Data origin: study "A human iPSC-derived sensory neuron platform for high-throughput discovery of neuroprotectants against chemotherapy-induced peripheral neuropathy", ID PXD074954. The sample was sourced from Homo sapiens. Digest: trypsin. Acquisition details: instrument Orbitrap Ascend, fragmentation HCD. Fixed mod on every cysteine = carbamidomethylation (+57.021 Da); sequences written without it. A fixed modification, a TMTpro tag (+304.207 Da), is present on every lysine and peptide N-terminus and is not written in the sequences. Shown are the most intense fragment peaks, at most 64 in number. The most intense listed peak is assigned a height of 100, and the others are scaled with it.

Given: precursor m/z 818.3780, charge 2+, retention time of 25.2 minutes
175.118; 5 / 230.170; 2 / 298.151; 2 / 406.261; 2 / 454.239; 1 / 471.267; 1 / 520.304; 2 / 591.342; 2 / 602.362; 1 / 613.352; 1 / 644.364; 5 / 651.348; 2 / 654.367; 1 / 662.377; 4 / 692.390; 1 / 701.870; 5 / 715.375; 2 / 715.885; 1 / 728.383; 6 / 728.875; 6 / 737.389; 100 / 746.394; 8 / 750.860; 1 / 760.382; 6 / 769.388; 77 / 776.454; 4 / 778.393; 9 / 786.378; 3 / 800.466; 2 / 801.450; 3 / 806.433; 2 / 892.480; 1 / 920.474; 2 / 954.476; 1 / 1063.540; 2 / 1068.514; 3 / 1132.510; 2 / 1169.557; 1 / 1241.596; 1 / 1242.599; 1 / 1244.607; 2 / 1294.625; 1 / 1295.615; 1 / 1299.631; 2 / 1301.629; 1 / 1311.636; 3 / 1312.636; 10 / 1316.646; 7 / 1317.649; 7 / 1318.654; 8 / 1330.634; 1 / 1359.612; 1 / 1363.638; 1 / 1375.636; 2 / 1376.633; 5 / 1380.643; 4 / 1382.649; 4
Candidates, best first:
  TNATNNM(ox)NLS(ph)R, high, 99%
Mods: oxidation on M7 and phosphorylation on S10 | Elemental formula: C55[13C]7H108N19[15N]2O26PS | Calculated monoisotopic mass: 1634.7408 Da | Backbone bonds with an ion: 8 of 10 | From protein: E3 ubiquitin-protein ligase HECTD1 (HECTD1, Q9ULT8) | Residues: 1558-1568 | Measured neutral mass: 1634.741 Da | Residues the ladder does not order: M7-L9
Assignments:
175.118  y1
406.261  b1
520.304  b2
591.342  b3
692.390  b4
806.433  b5
920.474  b6
1294.625  b9
471.267  y4-H3PO4
1132.510  y10-H3PO4
892.480  a6
769.388  precursor-H3PO4²⁺
786.378  precursor-CH4SO²⁺